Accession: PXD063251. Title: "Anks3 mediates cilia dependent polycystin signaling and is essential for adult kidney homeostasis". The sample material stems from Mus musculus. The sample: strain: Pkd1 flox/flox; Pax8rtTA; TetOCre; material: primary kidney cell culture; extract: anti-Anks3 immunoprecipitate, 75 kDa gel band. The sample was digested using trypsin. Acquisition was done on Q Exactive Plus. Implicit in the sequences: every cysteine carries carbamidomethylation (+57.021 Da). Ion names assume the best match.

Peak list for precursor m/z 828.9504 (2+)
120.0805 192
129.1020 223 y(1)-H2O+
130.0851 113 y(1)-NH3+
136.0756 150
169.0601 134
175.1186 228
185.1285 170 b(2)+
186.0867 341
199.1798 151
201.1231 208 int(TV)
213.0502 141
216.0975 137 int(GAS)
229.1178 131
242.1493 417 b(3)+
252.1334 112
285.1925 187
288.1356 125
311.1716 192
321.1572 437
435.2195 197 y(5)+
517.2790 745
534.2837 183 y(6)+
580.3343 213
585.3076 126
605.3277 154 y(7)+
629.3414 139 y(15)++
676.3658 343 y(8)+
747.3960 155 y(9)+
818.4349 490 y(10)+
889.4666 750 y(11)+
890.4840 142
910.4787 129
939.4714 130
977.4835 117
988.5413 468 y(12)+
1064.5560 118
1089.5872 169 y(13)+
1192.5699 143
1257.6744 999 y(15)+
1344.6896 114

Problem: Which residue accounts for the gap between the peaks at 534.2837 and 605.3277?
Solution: The match is alanine (A): gap 71.0440, residue mass 71.0371.

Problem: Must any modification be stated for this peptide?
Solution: No, nothing to report.

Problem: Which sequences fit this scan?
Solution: LAGASPATVAAAAAVGSGSK [99%]

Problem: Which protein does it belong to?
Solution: Protein flightless-1 homolog (Flii, Q9JJ28), residues 402 to 421.

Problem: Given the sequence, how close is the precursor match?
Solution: +1.2 ppm, based on a calculated m/z of 828.9494.